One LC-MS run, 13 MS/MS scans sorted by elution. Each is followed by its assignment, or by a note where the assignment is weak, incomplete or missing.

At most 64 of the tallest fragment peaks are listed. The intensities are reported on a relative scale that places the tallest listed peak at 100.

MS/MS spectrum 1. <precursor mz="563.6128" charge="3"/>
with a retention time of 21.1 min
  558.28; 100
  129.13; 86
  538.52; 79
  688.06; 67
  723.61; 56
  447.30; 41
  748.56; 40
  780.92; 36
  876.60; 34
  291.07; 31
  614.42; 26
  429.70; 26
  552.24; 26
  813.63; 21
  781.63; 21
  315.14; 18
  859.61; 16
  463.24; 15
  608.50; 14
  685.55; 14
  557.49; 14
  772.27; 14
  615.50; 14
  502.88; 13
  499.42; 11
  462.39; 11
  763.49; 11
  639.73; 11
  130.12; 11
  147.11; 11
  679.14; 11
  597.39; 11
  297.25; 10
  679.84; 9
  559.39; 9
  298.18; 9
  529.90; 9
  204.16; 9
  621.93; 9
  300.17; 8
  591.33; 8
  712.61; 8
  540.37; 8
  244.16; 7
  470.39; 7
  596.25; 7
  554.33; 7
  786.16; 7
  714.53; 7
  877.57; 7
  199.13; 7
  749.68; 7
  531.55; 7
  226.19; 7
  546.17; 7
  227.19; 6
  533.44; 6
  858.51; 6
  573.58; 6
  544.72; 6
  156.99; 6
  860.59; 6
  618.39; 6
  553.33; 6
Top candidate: KDAPSDAKQWDGVSGK 99%
Monoisotopic mass: 1687.8166 Da | Share of listed intensity explained: 62% | Backbone bonds with an ion: 13 of 15 | Measured neutral mass: 1687.817 Da
Fragment matches: y1 (147.11) | y2 (204.16) | y3 (291.07) | y5 (447.30) | y7 (748.56) | y8 (876.60) | y9(2+) (502.88) | y10(2+) (538.52) | y12(2+) (639.73) | y13(2+) (688.06) | y14(2+) (723.61) | y15(2+) (780.92) | b2 (244.16) | b5 (499.42) | b6 (614.42) | b7 (685.55) | b8 (813.63) | b11(2+) (621.93) | y1-H2O (129.13) | y8-H2O (858.51) | y13-H2O(2+) (679.14) | y14-H2O(2+) (714.53) | b2-H2O (226.19) | b3-H2O (297.25) | b6-NH3 (597.39) | b9-H2O(2+) (462.39) | b15(2+) or y15-H2O(2+) (772.27) | b6+i (615.50) | y7+i (749.68) | y8+i (877.57)

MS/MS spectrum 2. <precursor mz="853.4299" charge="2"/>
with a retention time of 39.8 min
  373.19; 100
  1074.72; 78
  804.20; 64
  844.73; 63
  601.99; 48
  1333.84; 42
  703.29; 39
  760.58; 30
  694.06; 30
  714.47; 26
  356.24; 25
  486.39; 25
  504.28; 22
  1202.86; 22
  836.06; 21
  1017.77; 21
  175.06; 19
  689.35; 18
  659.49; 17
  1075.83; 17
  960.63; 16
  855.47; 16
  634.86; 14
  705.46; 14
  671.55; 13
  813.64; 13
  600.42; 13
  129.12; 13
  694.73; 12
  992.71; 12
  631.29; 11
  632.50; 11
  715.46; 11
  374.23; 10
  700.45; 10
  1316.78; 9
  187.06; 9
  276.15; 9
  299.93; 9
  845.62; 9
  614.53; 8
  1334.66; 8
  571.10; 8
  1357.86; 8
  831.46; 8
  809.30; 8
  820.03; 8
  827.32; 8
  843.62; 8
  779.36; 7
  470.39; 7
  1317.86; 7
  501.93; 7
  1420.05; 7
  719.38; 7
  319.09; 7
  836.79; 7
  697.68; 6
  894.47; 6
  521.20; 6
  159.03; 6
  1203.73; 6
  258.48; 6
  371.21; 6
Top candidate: VSDSDKGGFVNNIPTR 99%
Monoisotopic mass: 1704.8431 Da | Share of listed intensity explained: 75% | Backbone bonds with an ion: 15 of 15 | Protein: Porin (KEC54_17605, A0A1P8QSD2) | Position in protein: 520-535 | Species: Methylorubrum extorquens | Measured neutral mass: 1704.845 Da
Fragment matches: y1 (175.06) | y2 (276.15) | y3 (373.19) | y4 (486.39) | y5 (600.42) | y6 (714.47) | y7 (813.64) | y8 (960.63) | y9 (1017.77) | y10 (1074.72) | y11 (1202.86) | y11(2+) (601.99) | y12(2+) (659.49) | y13(2+) (703.29) | y14(2+) (760.58) | y15(2+) (804.20) | b2 (187.06) | b5 (504.28) | b7 (689.35) | b10 (992.71) | b13 (1333.84) | y3-NH3 (356.24) | y13-H2O(2+) (694.06) | b4-H2O (371.21) | b6-H2O (614.53) | b7-H2O (671.55) | b13-NH3 (1316.78) | a2 (159.03) | precursor-H2O(2+) (844.73) | y3+i (374.23) | y6+i (715.46) | y10+i (1075.83) | b13+i (1334.66)

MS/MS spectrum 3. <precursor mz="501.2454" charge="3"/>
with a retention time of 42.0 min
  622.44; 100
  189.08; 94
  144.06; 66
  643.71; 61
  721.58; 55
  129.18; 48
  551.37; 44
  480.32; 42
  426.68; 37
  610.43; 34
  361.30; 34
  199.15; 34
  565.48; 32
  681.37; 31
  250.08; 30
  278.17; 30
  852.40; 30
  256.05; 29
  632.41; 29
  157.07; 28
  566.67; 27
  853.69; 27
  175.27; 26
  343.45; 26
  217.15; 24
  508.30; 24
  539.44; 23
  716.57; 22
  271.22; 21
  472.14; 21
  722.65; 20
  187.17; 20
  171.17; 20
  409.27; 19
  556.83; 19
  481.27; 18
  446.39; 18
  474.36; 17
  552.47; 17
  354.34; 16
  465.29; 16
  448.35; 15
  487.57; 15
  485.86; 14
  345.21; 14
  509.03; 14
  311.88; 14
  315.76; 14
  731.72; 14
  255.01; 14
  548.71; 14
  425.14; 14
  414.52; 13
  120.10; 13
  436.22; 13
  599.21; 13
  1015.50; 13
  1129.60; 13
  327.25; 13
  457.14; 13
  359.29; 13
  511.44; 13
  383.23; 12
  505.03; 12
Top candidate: DTGVNYMVAAHRPA 99%
Monoisotopic mass: 1500.7143 Da | Share of listed intensity explained: 45% | Backbone bonds with an ion: 9 of 13 | Protein: Ubiquinone biosynthesis O-methyltransferase (ubiG, A0AAX3WH68) | Position in protein: 235-248 | Species: Methylorubrum extorquens | Measured neutral mass: 1500.714 Da
Fragment matches: y2 (187.17) | y4 (480.32) | y5 (551.37) | y6 (622.44) | y6(2+) (311.88) | y7 (721.58) | y7(2+) (361.30) | y8(2+) (426.68) | y9 (1015.50) | y9(2+) (508.30) | y10 (1129.60) | y10(2+) (565.48) | y12(2+) (643.71) | b2 (217.15) | b2-H2O (199.15) | b6-H2O (632.41) | a2 (189.08) | a4 (345.21) | y4+i (481.27) | y5+i (552.47) | y7+i (722.65)

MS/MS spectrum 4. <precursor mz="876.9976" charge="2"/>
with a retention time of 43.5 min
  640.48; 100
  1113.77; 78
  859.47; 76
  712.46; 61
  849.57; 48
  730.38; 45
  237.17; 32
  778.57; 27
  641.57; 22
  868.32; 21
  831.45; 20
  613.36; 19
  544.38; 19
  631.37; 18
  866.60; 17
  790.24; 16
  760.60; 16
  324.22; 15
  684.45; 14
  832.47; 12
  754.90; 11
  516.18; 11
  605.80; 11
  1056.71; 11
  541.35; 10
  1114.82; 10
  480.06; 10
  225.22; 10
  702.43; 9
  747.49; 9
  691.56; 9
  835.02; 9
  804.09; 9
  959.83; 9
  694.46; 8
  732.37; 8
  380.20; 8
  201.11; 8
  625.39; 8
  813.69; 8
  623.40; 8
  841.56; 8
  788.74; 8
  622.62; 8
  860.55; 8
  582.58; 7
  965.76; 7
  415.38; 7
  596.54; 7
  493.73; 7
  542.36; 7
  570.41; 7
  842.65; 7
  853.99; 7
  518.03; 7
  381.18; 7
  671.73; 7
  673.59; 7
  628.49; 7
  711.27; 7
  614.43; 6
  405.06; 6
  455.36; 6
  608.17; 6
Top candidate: SGTRKEELLVPPDALK 90%
Monoisotopic mass: 1751.9781 Da | Share of listed intensity explained: 28% | Backbone bonds with an ion: 5 of 15 | Protein: Transcription termination factor Rho (rho, A0A2N9AUW6) | Position in protein: 432-447 | Species: Methylorubrum extorquens | Measured neutral mass: 1751.981 Da
Fragment matches: y6 (640.48) | y9 (965.76) | b10 (1113.77) | b11(2+) (605.80) | b14(2+) (747.49) | b15(2+) (804.09) | y6-NH3 (623.40) | a6 (631.37) | precursor-H2O(2+) (868.32) | y6+i (641.57) | b10+i (1114.82)

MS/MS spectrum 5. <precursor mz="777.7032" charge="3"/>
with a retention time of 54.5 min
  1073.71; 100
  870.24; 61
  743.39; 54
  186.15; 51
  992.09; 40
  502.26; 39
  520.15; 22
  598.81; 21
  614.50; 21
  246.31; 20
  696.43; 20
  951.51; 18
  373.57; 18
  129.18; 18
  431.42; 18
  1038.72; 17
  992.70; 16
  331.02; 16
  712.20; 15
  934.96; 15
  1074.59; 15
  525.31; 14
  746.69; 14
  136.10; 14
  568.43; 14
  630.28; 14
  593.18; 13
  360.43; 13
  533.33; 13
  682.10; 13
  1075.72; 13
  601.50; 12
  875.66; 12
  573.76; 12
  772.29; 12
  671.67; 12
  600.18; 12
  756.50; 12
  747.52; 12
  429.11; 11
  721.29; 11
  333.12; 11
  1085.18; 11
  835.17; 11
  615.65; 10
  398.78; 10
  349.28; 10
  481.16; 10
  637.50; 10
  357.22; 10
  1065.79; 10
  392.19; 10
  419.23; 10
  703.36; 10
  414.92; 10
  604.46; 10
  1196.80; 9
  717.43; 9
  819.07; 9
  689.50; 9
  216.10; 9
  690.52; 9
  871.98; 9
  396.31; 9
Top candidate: GKYDEAIDNESAYEMLAQRK 99%
Monoisotopic mass: 2330.0849 Da | Share of listed intensity explained: 43% | Backbone bonds with an ion: 10 of 19 | Protein: Helicase HerA-like C-terminal domain-containing protein (Mchl_4878, B7KSH5) | Position in protein: 411-430 | Species: Methylorubrum extorquens | Measured neutral mass: 2330.088 Da
Fragment matches: y3 (431.42) | y4 (502.26) | y6 (746.69) | y7 (875.66) | y8 (1038.72) | y8(2+) (520.15) | y10 (1196.80) | y10(2+) (598.81) | y15(2+) (870.24) | y17(2+) (992.09) | y18(2+) (1073.71) | b2 (186.15) | b3 (349.28) | b6(2+) (333.12) | b10(2+) (568.43) | y1-H2O (129.18) | immonium Y (136.10)

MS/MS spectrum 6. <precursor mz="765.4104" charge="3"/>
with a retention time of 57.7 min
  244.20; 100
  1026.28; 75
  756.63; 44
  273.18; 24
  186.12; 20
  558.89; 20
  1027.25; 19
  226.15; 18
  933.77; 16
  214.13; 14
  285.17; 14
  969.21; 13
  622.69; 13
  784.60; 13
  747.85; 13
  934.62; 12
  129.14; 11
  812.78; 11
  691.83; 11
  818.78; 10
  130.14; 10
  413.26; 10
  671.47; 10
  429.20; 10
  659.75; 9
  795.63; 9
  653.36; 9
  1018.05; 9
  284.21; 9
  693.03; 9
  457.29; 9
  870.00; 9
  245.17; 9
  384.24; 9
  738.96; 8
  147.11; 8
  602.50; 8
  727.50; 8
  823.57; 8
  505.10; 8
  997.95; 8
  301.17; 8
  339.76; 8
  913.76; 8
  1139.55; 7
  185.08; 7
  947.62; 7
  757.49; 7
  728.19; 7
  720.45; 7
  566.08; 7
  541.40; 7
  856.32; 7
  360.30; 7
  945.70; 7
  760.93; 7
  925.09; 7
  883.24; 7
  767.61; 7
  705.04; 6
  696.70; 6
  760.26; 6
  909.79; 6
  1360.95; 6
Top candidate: NWQELIKPNKLQVTAGDDPK 90%
Monoisotopic mass: 2293.2066 Da | Share of listed intensity explained: 45% | Backbone bonds with an ion: 9 of 19 | Protein: DNA-directed RNA polymerase subunit alpha (rpoA, B7L0S5) | Position in protein: 6-25 | Species: Methylorubrum extorquens | Measured neutral mass: 2293.209 Da
Fragment matches: y1 (147.11) | y2 (244.20) | y6 (602.50) | y13(2+) (691.83) | y15(2+) (812.78) | y17(2+) (933.77) | y18(2+) (997.95) | y19(3+) (727.50) | b2 (301.17) | b3 (429.20) | b5 (671.47) | b6 (784.60) | b18(2+) (1026.28) | y1-H2O (129.14) | y2-H2O (226.15) | b2-NH3 (284.21) | b4-NH3 (541.40) | b5-H2O (653.36) | a2 (273.18)

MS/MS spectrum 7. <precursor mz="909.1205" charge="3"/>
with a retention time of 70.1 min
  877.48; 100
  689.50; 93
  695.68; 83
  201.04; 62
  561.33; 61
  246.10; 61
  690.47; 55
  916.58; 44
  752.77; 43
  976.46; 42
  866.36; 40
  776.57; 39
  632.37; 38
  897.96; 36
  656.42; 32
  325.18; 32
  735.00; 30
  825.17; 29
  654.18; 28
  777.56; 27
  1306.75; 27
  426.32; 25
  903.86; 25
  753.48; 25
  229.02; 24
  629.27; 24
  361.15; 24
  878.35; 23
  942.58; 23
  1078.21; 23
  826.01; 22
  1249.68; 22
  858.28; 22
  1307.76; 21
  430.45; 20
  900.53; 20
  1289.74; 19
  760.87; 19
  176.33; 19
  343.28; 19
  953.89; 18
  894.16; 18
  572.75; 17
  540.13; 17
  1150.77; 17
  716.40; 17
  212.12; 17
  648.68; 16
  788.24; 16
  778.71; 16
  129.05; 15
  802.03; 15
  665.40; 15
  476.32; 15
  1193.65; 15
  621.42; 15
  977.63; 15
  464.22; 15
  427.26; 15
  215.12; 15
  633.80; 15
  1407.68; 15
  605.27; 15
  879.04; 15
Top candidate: EVFGEYRAPTGVTLQTVTSGAAEDAR 99%
Monoisotopic mass: 2724.3355 Da | Share of listed intensity explained: 52% | Backbone bonds with an ion: 14 of 25 | Protein: Protein meaA (KEC54_01200, A0AAX3WFR7) | Position in protein: 492-517 | Species: Methylorubrum extorquens | Measured neutral mass: 2724.340 Da
Fragment matches: y2 (246.10) | y3 (361.15) | y5 (561.33) | y6 (632.37) | y7 (689.50) | y8 (776.57) | y9 (877.48) | y10 (976.46) | y25(3+) (866.36) | b10 (1150.77) | b12 (1306.75) | b12(2+) (654.18) | b13 (1407.68) | b14(2+) (760.87) | b15(2+) (825.17) | y3-H2O (343.28) | b13-H2O(2+) (695.68) | a2 (201.04) | b12-NH3 or y25-H2O(2+) (1289.74) | y7+i (690.47) | y9+i (878.35) | y10+i (977.63) | b12+i (1307.76)

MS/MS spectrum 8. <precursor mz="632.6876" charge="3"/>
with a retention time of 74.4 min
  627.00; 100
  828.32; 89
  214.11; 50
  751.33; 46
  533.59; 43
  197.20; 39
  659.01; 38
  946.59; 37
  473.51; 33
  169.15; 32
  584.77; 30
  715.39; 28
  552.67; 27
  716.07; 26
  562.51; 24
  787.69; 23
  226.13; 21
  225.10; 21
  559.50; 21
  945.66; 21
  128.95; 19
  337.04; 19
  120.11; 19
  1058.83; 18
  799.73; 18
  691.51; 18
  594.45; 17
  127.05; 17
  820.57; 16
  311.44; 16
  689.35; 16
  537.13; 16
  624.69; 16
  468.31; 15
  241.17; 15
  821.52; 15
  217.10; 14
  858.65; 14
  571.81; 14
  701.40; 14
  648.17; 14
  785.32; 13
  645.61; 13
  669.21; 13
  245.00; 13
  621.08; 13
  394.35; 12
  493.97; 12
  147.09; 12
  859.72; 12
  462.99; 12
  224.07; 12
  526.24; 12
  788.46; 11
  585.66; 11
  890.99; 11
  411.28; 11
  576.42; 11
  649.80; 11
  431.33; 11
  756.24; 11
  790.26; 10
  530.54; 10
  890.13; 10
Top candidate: QIGPALEEISADLQGKVK 99%
Monoisotopic mass: 1895.0364 Da | Share of listed intensity explained: 46% | Backbone bonds with an ion: 13 of 17 | Protein: Thioredoxin (trxA, A0A1S1P312) | Position in protein: 36-53 | Species: Methylorubrum extorquens | Measured neutral mass: 1895.041 Da
Fragment matches: y1 (147.09) | y4 (431.33) | y5 (559.50) | y6(2+) (337.04) | y7 (787.69) | y8 (858.65) | y9 (945.66) | y9(2+) (473.51) | y10 (1058.83) | y11(2+) (594.45) | y12(2+) (659.01) | y14(2+) (751.33) | y15(2+) (799.73) | y15(3+) (533.59) | y16(2+) (828.32) | b6-H2O (562.51) | b7-H2O (691.51) | b8-H2O (820.57) | a2 (214.11) | precursor-H2O(3+) (627.00)

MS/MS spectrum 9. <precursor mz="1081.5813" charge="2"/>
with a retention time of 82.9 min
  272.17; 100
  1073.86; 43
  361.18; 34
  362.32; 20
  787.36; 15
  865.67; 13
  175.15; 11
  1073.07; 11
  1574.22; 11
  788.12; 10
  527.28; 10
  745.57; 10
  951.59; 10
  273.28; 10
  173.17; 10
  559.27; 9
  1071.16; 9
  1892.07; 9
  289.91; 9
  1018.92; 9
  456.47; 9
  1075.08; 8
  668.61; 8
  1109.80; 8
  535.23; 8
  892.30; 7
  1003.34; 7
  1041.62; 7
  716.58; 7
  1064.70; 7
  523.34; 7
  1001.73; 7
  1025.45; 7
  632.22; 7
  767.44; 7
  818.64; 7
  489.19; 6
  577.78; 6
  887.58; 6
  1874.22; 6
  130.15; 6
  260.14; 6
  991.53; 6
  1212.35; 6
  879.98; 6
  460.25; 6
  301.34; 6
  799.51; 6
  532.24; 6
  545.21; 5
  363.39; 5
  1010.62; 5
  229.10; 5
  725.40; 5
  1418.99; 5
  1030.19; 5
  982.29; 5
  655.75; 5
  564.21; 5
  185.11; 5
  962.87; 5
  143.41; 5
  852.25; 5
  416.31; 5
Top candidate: SLALAAITGNAAHIIATDADPR 35% or MQEGILSLMQMPRTTVAVR isolated at M+1 5% or something else 60%
More than one sequence is compatible with the scan.
Measured neutral mass: 2161.148 Da
Fragment matches for the first candidate: y1 (175.15) | y16(2+) (818.64) | b5 (456.47) | b6 (527.28) | a2 (173.17) | y2 or b3 (272.17)

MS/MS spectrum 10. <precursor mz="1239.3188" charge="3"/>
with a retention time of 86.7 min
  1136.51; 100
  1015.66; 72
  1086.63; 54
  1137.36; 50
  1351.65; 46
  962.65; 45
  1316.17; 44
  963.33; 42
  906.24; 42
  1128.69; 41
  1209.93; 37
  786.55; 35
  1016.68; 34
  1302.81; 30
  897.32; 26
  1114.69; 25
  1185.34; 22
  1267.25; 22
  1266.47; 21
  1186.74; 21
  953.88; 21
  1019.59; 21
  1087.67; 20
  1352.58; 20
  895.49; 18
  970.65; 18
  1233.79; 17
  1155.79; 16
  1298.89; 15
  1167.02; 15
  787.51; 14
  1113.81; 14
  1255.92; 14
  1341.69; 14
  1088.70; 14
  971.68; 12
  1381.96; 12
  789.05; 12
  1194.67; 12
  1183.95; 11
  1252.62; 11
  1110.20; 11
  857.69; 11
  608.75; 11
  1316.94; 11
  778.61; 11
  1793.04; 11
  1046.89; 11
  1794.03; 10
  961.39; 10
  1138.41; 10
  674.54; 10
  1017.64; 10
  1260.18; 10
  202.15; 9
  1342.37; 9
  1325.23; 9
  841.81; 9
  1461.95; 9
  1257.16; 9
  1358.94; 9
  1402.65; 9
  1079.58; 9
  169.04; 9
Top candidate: EAGATIKEISLPHTQYALPAYYIVAPAEASSNLAR 90%
Monoisotopic mass: 3714.9257 Da | Share of listed intensity explained: 45% | Backbone bonds with an ion: 13 of 34 | Protein: Glutamyl-tRNA(Gln) amidotransferase subunit A (gatA, A9W748) | Position in protein: 293-327 | Species: Methylorubrum extorquens | Measured neutral mass: 3714.935 Da
Fragment matches: y10 (1015.66) | y11 (1086.63) | y13 (1298.89) | y14 (1461.95) | y17 (1793.04) | y22(2+) (1185.34) | y25(2+) (1358.94) | y26(2+) (1402.65) | b11 (1113.81) | b15(2+) (789.05) | b17(2+) (906.24) | b18(2+) (962.65) | b20(2+) (1046.89) | b22(2+) (1209.93) | b23(2+) (1266.47) | b24(2+) (1316.17) | b25(2+) (1351.65) | b25-H2O(2+) (1342.37) | b13(2+) or b19(3+) (674.54) | b9-H2O or b25-H2O(3+) (895.49) | y17(2+) or b17-H2O(2+) (897.32) | y18(2+) or b18-H2O(2+) (953.88) | y10+i (1016.68) | y11+i (1087.67)

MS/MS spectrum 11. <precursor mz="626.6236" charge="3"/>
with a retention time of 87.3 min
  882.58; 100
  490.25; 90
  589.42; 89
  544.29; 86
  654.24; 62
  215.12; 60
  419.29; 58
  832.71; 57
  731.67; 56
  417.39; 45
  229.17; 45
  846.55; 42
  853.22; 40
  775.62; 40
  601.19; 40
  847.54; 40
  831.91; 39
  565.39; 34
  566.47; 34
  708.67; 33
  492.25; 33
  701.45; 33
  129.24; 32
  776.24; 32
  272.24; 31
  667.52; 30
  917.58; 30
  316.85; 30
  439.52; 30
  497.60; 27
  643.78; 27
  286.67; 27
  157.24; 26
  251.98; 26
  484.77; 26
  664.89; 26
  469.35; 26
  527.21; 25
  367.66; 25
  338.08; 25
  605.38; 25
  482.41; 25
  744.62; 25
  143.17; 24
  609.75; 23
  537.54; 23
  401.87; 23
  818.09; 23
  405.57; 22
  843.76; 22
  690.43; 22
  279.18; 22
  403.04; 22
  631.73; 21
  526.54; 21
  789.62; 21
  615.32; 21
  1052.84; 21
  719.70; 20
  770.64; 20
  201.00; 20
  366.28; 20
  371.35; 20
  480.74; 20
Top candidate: MPDLNC[Carbamidomethyl]DSVDAAVAMIR 99%
Monoisotopic mass: 1876.8481 Da | Share of listed intensity explained: 25% | Backbone bonds with an ion: 8 of 16 | Protein: Large ribosomal subunit protein uL11 (rplK, A9W8M0) | Position in protein: 121-137 | Species: Methylorubrum extorquens | Measured neutral mass: 1876.849 Da
Fragment matches: y3 (419.29) | y4 (490.25) | y5 (589.42) | y7 (731.67) | y8 (846.55) | y12(2+) (654.24) | b2 (229.17) | b11(2+) (609.75) | y1-H2O (157.24) | y7(2+) or b6(2+) (366.28) | b10-H2O(2+) or y11-H2O(2+) (565.39)

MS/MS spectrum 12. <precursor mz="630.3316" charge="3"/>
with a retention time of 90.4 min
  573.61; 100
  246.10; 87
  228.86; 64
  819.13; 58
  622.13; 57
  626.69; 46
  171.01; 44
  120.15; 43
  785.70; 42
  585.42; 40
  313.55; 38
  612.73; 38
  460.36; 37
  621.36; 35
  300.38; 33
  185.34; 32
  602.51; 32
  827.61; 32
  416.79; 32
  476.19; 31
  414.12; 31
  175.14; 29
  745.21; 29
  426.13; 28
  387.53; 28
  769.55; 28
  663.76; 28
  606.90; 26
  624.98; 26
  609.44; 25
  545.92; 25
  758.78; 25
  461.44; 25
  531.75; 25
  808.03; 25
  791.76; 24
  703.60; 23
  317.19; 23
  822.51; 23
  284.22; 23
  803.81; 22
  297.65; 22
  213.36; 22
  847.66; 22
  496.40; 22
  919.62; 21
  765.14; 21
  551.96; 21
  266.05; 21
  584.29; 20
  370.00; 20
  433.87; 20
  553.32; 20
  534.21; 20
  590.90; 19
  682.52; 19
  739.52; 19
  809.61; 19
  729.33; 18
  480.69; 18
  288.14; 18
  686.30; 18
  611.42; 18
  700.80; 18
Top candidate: NMATGASTADLAVILVDAR 90%
Monoisotopic mass: 1887.9724 Da | Share of listed intensity explained: 21% | Backbone bonds with an ion: 7 of 18 | Protein: Sulfate adenylyltransferase subunit 1 (cysN, A9W4X1) | Position in protein: 120-138 | Species: Methylorubrum extorquens | Measured neutral mass: 1887.973 Da
Fragment matches: y1 (175.14) | y4 (460.36) | y5 (573.61) | y6 (686.30) | y7 (785.70) | b3 (317.19) | b13(2+) (602.51) | b16(2+) (765.14) | y2 or b2 (246.10) | y17(2+) or b17(2+) (822.51)

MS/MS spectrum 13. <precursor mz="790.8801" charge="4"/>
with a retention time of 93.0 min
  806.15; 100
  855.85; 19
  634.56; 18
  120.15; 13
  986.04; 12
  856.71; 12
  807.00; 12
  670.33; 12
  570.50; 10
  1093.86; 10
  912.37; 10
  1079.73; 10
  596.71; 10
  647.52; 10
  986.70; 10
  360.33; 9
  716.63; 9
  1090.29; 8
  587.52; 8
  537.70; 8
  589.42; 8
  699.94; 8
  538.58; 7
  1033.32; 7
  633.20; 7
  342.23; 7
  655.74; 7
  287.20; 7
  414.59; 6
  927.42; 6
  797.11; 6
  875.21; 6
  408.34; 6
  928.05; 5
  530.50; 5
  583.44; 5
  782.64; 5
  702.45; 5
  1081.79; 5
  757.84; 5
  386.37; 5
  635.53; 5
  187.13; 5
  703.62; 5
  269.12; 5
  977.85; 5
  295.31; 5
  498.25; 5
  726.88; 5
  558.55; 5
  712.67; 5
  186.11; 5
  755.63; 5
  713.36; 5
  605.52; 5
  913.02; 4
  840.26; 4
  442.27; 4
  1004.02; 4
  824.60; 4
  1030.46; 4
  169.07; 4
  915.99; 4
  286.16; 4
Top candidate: RAYGWPEDSEFLVPDGVYDTFADGIGKR 90%
Monoisotopic mass: 3159.4938 Da | Share of listed intensity explained: 44% | Backbone bonds with an ion: 11 of 27 | Protein: Transketolase (tkt, A0AAX3WE77) | Position in protein: 296-323 | Species: Methylorubrum extorquens | Measured neutral mass: 3159.491 Da
Fragment matches: y3 (360.33) | y5 (530.50) | y7 (716.63) | y10 (1079.73) | y15(2+) (806.15) | y16(2+) (855.85) | y17(2+) (912.37) | y20(2+) (1093.86) | b5 (634.56) | b10(2+) (596.71) | b14(2+) (824.60) | b10-H2O(2+) (587.52) | b19-H2O(2+) (1090.29) | immonium F (120.15) | b5+i (635.53)

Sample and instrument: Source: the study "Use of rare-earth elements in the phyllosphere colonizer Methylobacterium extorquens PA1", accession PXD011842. This sample is of Methylorubrum extorquens PA1 origin. The digesting enzyme was trypsin. Measured on Orbitrap Fusion (HCD). Fragments were measured at unit resolution, so match them within 0.5 m/z.